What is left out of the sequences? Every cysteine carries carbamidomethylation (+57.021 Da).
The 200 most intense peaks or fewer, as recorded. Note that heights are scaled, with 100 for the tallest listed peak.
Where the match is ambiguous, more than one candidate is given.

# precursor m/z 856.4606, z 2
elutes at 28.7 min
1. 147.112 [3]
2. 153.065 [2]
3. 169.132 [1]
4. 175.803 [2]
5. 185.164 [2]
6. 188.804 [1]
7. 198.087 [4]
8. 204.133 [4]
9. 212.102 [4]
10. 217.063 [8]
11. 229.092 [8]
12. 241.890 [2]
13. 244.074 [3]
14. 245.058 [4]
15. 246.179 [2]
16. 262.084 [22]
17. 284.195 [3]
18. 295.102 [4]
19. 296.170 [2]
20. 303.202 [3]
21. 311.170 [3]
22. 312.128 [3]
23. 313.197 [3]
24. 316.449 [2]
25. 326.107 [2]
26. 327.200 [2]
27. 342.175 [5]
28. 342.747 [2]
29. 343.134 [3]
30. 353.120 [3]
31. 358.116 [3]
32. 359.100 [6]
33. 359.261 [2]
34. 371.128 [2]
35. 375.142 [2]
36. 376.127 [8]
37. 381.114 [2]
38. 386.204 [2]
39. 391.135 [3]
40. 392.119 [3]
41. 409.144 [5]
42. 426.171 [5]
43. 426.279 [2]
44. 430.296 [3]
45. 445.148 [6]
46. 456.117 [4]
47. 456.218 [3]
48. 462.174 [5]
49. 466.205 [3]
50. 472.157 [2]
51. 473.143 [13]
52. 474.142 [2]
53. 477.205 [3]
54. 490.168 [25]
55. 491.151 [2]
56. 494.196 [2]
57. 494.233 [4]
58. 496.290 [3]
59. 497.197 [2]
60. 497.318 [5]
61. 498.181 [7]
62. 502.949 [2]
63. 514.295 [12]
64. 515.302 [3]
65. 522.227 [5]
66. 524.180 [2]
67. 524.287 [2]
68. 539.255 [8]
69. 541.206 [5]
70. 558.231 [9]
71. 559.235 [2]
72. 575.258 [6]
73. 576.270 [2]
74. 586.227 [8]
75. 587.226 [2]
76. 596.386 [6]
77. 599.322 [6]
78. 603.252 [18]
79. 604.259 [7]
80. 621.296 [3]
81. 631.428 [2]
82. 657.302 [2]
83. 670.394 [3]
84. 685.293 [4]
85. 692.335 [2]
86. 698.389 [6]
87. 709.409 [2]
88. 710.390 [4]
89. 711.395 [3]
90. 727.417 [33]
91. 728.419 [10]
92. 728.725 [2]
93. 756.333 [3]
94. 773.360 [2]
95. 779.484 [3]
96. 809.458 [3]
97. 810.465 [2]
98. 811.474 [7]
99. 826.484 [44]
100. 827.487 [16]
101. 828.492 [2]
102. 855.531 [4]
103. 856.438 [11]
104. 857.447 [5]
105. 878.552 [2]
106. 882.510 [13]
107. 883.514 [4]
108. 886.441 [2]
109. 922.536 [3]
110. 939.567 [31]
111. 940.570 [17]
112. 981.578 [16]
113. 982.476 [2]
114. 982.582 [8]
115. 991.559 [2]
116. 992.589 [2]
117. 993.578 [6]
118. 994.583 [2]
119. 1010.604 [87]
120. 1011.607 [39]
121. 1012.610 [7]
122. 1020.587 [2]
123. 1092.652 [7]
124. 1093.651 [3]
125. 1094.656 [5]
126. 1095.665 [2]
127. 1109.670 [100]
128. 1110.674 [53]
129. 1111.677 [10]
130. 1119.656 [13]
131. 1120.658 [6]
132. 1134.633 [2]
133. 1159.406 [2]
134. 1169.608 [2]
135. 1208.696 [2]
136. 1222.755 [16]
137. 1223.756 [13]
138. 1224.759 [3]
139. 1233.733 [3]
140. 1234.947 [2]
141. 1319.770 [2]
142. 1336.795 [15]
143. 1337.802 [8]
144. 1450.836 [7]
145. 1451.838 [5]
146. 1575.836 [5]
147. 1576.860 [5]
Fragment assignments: y_1 = 147.112; y_2 = 204.133; y_3 = 303.202; y_5 = 514.295; y_6 = 670.394; y_7 = 727.417; y_8 = 826.484; y_9 = 939.567; y_10 = 1010.604; y_11 = 1109.670; y_12 = 1222.755; y_13 = 1336.795; y_14 = 1450.836; b_2 = 262.084; b_3 = 376.127; b_4 = 490.168; b_5 = 603.252; b_7 = 773.360; b_8 = 886.441; y_7-NH3 = 710.390; y_8-NH3 = 809.458; y_9-NH3 = 922.536; y_10-NH3 = 993.578; y_11-NH3 = 1092.652; y_13-NH3 = 1319.770; b_2-CH4SO = 198.087; b_2-H2O = 244.074; b_2-NH3 = 245.058; b_3-CH4SO = 312.128; b_3-H2O = 358.116; b_3-NH3 = 359.100; b_4-CH4SO = 426.171; b_4-H2O = 472.157; b_4-NH3 = 473.143; b_5-CH4SO = 539.255; b_5-NH3 = 586.227; b_6-NH3 = 685.293; b_7-NH3 = 756.333; b_11-CH4SO = 1134.633; a_4 = 462.174; a_5 = 575.258; int PN = 212.102; int NN = 229.092; int IVA = 284.195; int PNV = 311.170; int VGR = 313.197; int NIV = 327.200; int NNI = 342.175; int NNN = 343.134; int IVGR = 426.279; int NNNI = 456.218; b_4-NH3 isotope = 474.142; y_5 isotope = 515.302; b_5-NH3 isotope = 587.226; b_5 isotope = 604.259; y_7 isotope = 728.419; y_8-NH3 isotope = 810.465; y_8 isotope = 827.487; y_8 2nd isotope = 828.492; y_9 isotope = 940.570; y_10-NH3 isotope = 994.583; y_10 isotope = 1011.607; y_10 2nd isotope = 1012.610; y_11-NH3 isotope = 1093.651; y_11 isotope = 1110.674; y_11 2nd isotope = 1111.677; y_12 isotope = 1223.756; y_12 2nd isotope = 1224.759; y_13 isotope = 1337.802; y_14 isotope = 1451.838
Best match: M(ox)NNNIVAIVGRPNVGK
Confidence in the match: 99%
Competing matches: n/a
Elemental formula: C72H126N24O22S | Monoisotopic mass: 1710.9199 Da | Neutral mass: 1710.907 Da

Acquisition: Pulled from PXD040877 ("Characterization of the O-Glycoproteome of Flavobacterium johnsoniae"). The sample is from Flavobacterium johnsoniae UW101. Experimental condition: strain: UW101; material: soluble fraction; extract: SDS-PAGE gel bands, trypsin digest. The peptides come from proteins digested with trypsin. Spectra were acquired on Orbitrap Fusion Lumos.